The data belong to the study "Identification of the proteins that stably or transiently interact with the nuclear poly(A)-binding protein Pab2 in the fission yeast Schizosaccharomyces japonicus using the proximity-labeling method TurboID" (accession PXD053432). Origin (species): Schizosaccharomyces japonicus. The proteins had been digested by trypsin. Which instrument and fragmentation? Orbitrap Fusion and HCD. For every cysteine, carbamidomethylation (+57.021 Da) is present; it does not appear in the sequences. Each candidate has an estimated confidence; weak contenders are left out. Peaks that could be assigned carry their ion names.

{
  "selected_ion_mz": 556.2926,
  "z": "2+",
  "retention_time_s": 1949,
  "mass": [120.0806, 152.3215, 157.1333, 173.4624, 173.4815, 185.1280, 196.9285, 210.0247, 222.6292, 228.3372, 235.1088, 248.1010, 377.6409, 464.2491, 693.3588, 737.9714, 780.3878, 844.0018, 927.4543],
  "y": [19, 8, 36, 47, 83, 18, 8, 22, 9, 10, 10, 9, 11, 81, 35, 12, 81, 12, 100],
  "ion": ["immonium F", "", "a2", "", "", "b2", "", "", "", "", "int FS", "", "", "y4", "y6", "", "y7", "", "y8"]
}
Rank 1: ALFSTQPGYK (prob. 0.90)
Modifications: none
Monoisotopic mass: 1110.5710 Da
Error: -0.3 ppm
Intensity explained: 62%
Bond coverage: 4 of 9
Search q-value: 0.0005
Source protein: RNA-binding protein Scw1 (scw1, B6K0J7)
Measured neutral mass: 1110.571 Da
Order taken from the database: A1-L2, T5-Q6, P7-K10